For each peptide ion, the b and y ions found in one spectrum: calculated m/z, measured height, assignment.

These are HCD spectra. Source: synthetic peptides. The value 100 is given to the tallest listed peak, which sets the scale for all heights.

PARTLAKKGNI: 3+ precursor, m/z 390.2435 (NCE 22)
132.102 24 y1
163.103 1 b3++
169.097 2 b2
213.627 5 b4++
246.145 2 y2
270.169 22 b5++
280.182 3 y5++
305.687 17 b6++
315.700 9 y6++
325.198 2 b3
369.735 6 b7++
372.242 2 y7++
426.246 4 b4
431.261 11 y4
433.782 17 b8++
462.293 17 b9++
500.817 13 y9++
519.314 79 b10++
536.335 100 y10++
539.330 9 b5
559.356 18 y5
610.367 8 b6
630.393 15 y6
738.462 5 b7
743.477 2 y7

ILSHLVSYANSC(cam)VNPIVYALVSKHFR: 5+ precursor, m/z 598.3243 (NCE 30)
175.119 22 y1
227.175 22 b2
322.187 12 y2
443.767 9 y7++
451.266 10 b4
457.261 4 b8++
459.246 20 y3
477.282 20 y12+++
479.285 16 y8++
492.779 5 b9++
549.801 11 b10++
560.817 31 y9++
564.350 9 b5
587.341 15 y4
593.317 21 b11++
610.351 63 y10++
663.419 14 b6
666.893 15 y11++
674.373 35 y5
715.419 100 y12++
772.441 31 y13++
773.442 40 y6
821.975 9 y14++
886.526 20 y7
913.514 14 b8
945.506 4 y16++
957.563 19 y8
984.551 16 b9
1098.594 9 b10
1120.626 20 y9
1219.695 13 y10

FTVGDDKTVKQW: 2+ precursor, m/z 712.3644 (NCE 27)
205.097 17 y1
249.123 53 b2
333.156 36 y2
348.192 2 b3
405.213 5 b4
452.748 2 y7++
461.251 31 y3
520.240 10 b5
538.772 17 y9++
546.290 7 b10++
560.319 9 y4
588.306 72 y10++
610.320 100 b11++
635.267 7 b6
638.830 41 y11++
661.367 11 y5
763.362 12 b7
789.462 14 y6
864.410 17 b8
904.489 20 y7
963.478 47 b9
1019.516 12 y8
1076.537 65 y9
1091.573 51 b10
1175.605 47 y10
1219.632 6 b11
1276.653 5 y11

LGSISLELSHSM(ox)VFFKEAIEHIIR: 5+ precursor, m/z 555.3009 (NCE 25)
171.113 28 b2
175.119 3 y1
258.145 12 b3
269.677 6 y4++
401.287 3 y3
519.285 7 b10++
624.998 7 y15+++
654.008 11 y16+++
691.703 14 y17+++
734.717 41 y18+++
772.412 27 y19+++
801.423 100 y20+++
839.117 5 y21+++

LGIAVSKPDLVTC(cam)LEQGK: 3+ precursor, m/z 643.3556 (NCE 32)
147.113 21 y1
171.113 33 b2
204.134 23 y2
284.197 38 b3
332.193 27 y3
355.234 23 b4
367.679 7 y6++
418.203 8 y7++
454.302 9 b5
461.235 23 y4
574.320 29 y5
630.319 25 y11++
694.366 30 y12++
734.350 42 y6
737.882 34 y13++
787.416 41 y14++
822.935 88 y15++
835.398 100 y7
879.477 9 y16++
881.509 11 b9
907.988 43 y17++
934.466 16 y8
994.593 20 b10
1047.550 12 y9
1093.662 5 b11
1162.577 8 y10
1259.630 98 y11
1474.757 7 y13

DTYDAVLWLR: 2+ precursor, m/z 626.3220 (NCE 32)
175.119 33 y1
217.082 27 b2
288.203 23 y2
380.145 5 b3
474.282 43 y3
495.172 5 b4
566.209 14 b5
587.366 85 y4
686.435 56 y5
757.472 63 y6
872.499 100 y7
1035.562 53 y8

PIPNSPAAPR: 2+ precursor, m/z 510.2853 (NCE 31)
175.119 8 y1
211.144 23 b2
272.172 5 y2
343.209 3 y3
405.217 89 y8++
414.246 2 y4
461.759 4 y9++
509.272 5 b5
511.299 23 y5
598.331 21 y6
712.374 11 y7
809.426 100 y8

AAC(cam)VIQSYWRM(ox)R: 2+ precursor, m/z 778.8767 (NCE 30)
175.119 44 y1
303.112 100 b3
322.154 6 y2
402.181 66 b4
515.265 25 b5
627.824 7 y9++
643.323 10 b6
707.840 10 y10++
914.430 8 y6
1155.573 8 y8
1235.599 21 b10
1382.634 7 b11